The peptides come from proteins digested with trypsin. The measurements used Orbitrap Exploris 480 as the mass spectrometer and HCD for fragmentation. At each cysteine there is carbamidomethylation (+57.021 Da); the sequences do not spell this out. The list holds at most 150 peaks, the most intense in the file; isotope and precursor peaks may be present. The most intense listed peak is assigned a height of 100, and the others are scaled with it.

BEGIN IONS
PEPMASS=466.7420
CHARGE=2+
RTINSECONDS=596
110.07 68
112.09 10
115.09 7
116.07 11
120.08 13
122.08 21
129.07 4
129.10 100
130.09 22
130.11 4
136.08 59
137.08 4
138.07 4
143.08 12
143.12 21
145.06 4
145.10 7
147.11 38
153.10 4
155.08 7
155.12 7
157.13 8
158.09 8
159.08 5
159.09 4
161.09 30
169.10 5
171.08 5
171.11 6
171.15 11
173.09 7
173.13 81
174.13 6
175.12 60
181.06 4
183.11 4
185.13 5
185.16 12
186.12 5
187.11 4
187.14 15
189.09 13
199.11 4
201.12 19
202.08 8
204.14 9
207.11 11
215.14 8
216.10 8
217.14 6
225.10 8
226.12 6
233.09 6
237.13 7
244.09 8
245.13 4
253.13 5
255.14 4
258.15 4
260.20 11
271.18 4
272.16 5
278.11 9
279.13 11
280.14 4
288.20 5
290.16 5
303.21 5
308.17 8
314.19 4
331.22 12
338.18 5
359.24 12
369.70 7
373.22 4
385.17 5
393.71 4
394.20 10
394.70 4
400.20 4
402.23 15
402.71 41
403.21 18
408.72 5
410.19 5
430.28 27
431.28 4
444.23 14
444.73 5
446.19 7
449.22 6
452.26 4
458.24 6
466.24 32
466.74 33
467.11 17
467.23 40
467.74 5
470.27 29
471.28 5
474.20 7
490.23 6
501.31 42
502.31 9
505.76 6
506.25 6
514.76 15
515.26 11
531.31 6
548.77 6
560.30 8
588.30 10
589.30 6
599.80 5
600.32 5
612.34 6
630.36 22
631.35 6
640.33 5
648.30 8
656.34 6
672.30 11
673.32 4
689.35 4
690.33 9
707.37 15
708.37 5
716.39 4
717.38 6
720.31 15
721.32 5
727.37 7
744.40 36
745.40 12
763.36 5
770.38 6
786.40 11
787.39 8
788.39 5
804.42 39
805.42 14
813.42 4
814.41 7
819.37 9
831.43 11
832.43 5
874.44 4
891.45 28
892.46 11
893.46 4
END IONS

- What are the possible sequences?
    TSNEAAAIR (near certain)

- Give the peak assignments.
  Imm-R-NH3 112.09
y1-NH3 158.09
a2 161.09
b2-H2O 171.08
y1 175.12
b2 189.09
y2-NH3 271.18
y2 288.20
y3 359.24
y4 430.28
y4 isotope 431.28
y5 501.31
y5 isotope 502.31
y6-H2O 612.34
y6 630.36
y7-NH3 727.37
y7 744.40
y7 isotope 745.40
y8-H2O 813.42
y8-NH3 814.41
y8 831.43
y8 isotope 832.43

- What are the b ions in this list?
  b2.

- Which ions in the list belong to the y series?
  y1, y2, y3, y4, y5, y6, y7 and y8.

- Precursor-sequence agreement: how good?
  Calculated m/z: 466.7434; error: -3.1 ppm.

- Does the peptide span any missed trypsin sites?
  Zero.